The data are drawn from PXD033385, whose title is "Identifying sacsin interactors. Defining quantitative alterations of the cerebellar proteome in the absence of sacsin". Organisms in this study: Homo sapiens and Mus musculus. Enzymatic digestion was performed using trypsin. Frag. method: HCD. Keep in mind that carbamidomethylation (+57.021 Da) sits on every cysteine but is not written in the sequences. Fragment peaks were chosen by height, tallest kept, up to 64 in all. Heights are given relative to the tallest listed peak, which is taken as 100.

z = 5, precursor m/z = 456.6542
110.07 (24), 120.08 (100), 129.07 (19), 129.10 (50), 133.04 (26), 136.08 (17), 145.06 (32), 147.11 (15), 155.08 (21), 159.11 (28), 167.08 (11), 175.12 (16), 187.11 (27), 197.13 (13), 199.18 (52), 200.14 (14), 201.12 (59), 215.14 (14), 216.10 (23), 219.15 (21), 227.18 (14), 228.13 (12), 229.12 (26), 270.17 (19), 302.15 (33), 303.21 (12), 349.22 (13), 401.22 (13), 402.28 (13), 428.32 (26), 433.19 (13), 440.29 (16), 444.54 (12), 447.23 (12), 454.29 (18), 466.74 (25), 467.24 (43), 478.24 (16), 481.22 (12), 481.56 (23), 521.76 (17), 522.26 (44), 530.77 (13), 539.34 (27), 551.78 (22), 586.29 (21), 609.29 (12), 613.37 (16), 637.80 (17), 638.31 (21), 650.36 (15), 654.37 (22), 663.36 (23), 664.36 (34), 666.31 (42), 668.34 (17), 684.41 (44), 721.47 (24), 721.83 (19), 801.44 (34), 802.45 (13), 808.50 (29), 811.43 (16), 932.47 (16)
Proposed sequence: VSGALIRPLPSQQMFDHVRK, 99%
PTMs: none
Chemical formula: C101H167N31O27S
Calculated monoisotopic mass: 2278.2368 Da
Bonds covered: 11 of 19
Measured neutral mass: 2278.235 Da
Residues the ladder does not order: V1-S2, G3-R7, P8-L9, P10-Q12
Ion assignments:
110.07 24 Imm-H
120.08 100 Imm-F
129.07 19 none
129.10 50 y1-H2O
133.04 26 none
136.08 17 none
145.06 32 none
147.11 15 y1
155.08 21 none
159.11 28 a2
167.08 11 none
175.12 16 none
187.11 27 b2
197.13 13 none
199.18 52 none
200.14 14 none
201.12 59 none
215.14 14 none
216.10 23 internal-SGA
219.15 21 none
227.18 14 none
228.13 12 none
229.12 26 none
270.17 19 y4²⁺
302.15 33 none
303.21 12 y2
349.22 13 b7²⁺
401.22 13 y6²⁺
402.28 13 y3
428.32 26 none
433.19 13 none
440.29 16 none
444.54 12 none
447.23 12 none
454.29 18 b9²⁺
466.74 25 y7²⁺
467.24 43 none
478.24 16 none
481.22 12 none
481.56 23 none
521.76 17 y8-H2O²⁺
522.26 44 y8-NH3²⁺
530.77 13 y8²⁺
539.34 27 y4
551.78 22 none
586.29 21 y9-NH3²⁺
609.29 12 none
613.37 16 none
637.80 17 none
638.31 21 none
650.36 15 none
654.37 22 y5
663.36 23 none
664.36 34 none
666.31 42 none
668.34 17 none
684.41 44 none
721.47 24 none
721.83 19 none
801.44 34 y6
802.45 13 none
808.50 29 none
811.43 16 none
932.47 16 y7